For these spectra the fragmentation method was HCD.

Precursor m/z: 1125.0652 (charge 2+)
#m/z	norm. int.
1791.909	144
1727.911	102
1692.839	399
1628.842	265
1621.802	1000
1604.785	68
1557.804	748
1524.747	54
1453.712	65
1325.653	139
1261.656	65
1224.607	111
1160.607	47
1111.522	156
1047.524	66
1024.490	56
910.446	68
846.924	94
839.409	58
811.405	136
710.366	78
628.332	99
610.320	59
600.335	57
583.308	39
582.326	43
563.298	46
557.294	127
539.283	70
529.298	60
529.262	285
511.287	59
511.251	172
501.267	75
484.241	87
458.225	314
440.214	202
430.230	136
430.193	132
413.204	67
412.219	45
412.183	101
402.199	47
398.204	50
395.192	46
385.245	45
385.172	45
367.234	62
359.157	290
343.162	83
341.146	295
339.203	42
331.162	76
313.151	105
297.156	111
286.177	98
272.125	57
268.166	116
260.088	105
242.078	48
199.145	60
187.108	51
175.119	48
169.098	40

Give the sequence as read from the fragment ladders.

The precursor sits at m/z 1125.0652 with charge 2+, so the neutral mass is 2248.116 Da.

y series, read from the C-terminus, starting from water plus a proton (19.018):
y1 175.119: +156.101 = R
y? 563.298: +388.179 = unidentified residues
y? 710.366: +147.068 = F
y? 839.409: +129.043 = E
y? 910.446: +71.037 = A
y? 1024.490: +114.044 = N
y? 1111.522: +87.032 = S
y? 1224.607: +113.085 = L/I
y? 1325.653: +101.046 = T
y? 1453.712: +128.059 = Q
y? 1524.747: +71.035 = A
y? 1621.802: +97.055 = P
y? 1692.839: +71.037 = A
y? 1791.909: +99.070 = V
Delta mass, final y ion to intact peptide (MH+): 457.21 = unidentified residues

b-ion series, N-terminus onward, starting at 1.007 (a proton):
b? 260.088: +259.081 = a gap, perhaps C(+57.02) + V, or M + Q
b? 359.157: +99.069 = V
b? 458.225: +99.068 = V
b? 557.294: +99.069 = V
b? 628.332: +71.038 = A

Reading, N- to C-terminus: (259.081 Da)VVVAPAQTLSNAEF(388.179 Da)R (unresolved stretches are given as masses). Mass does not tell L from I, so L stands for either.

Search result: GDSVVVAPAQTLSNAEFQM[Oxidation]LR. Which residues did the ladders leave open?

GDS accounts for the 259.081 gap (calc. 259.080).
QM[Oxidation]L accounts for the 388.179 gap (calc. 388.178).
Peptide mass: 2248.116 Da (calculated).

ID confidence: 99%
Marked peaks: 175.119 [y1 +R] | 563.298 [y4 +QM[Oxidation]L] | 710.366 [y5 +F] | 839.409 [y6 +E] | 910.446 [y7 +A] | 1024.490 [y8 +N] | 1111.522 [y9 +S] | 1224.607 [y10 +L] | 1325.653 [y11 +T] | 1453.712 [y12 +Q] | 1524.747 [y13 +A] | 1621.802 [y14 +P] | 811.405 [y14^2+] | 1692.839 [y15 +A] | 846.924 [y15^2+] | 1791.909 [y16 +V] | 260.088 [b3 +GDS] | 359.157 [b4 +V] | 458.225 [b5 +V] | 557.294 [b6 +V] | 628.332 [b7 +A] | 1047.524 [y9-64] | 1160.607 [y10-64] | 1261.656 [y11-64] | 1557.804 [y14-64] | 1604.785 [y14-17] | 1628.842 [y15-64] | 1727.911 [y16-64] | 242.078 [b3-18] | 341.146 [b4-18] | 440.214 [b5-18] | 539.283 [b6-18] | 610.320 [b7-18] | 331.162 [a4] | 430.230 [a5] | 529.298 [a6] | 600.335 [a7] | 169.098 [AP internal] | 187.108 [SV internal] | 199.145 [VV internal] | 268.166 [VAP internal] | 286.177 [SVV internal] | 297.156 [PAQ internal] | 339.203 [VAPA internal] | 367.234 [VVAP internal] | 385.245 [SVVV internal] | 398.204 [PAQT internal] | 511.287 [PAQTL internal]